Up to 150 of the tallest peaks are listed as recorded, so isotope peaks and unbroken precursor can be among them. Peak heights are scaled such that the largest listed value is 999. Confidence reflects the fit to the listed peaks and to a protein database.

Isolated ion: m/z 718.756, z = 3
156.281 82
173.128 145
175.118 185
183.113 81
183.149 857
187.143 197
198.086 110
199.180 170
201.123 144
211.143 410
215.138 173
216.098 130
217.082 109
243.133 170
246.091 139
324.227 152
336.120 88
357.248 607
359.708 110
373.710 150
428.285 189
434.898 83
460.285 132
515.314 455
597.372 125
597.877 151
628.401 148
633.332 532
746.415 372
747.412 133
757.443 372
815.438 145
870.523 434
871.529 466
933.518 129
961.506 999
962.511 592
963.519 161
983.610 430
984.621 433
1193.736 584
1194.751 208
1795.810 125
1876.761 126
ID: SREIFLSQPILLELSAPLK
Match probability: 99%
Close rivals: none in contention
Modified residues: none
Calculated monoisotopic mass: 2153.2460 Da
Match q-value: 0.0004
Source protein: Serine/threonine-protein phosphatase (TRIADDRAFT_27087, B3RZ51)
Protein positions: 40-58
Measured neutral mass: 2153.246 Da
Order not fixed by the main ion series: S1-F5, S7-Q8, P9-I10, P17-K19
Ion assignments: {"173.128": "LS-CO internal", "183.113": "LS-H2O internal", "183.149": "PI-CO internal", "198.086": "SQ-H2O internal", "201.123": "LS internal", "211.143": "PI internal", "215.138": "EI-CO internal", "216.098": "SQ internal", "243.133": "EI internal", "324.227": "PIL internal", "357.248": "y3", "373.710": "b6++", "428.285": "y4", "515.314": "y5", "597.372": "y11++", "597.877": "y11++ M+1", "628.401": "y6", "633.332": "b5", "746.415": "b6", "747.412": "b6 M+1", "757.443": "y7", "815.438": "b7-H2O", "870.523": "y8", "871.529": "y8 M+1", "961.506": "b8", "962.511": "b8 M+1", "963.519": "b8 M+2", "983.610": "y9", "984.621": "y9 M+1", "1193.736": "y11"}

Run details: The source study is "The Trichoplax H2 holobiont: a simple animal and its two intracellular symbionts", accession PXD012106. Species sampled: Trichoplax sp. H2. Conditions of this sample: material: whole animals. Proteolysis was carried out with trypsin. Instrument = Q Exactive; fragmentation = HCD.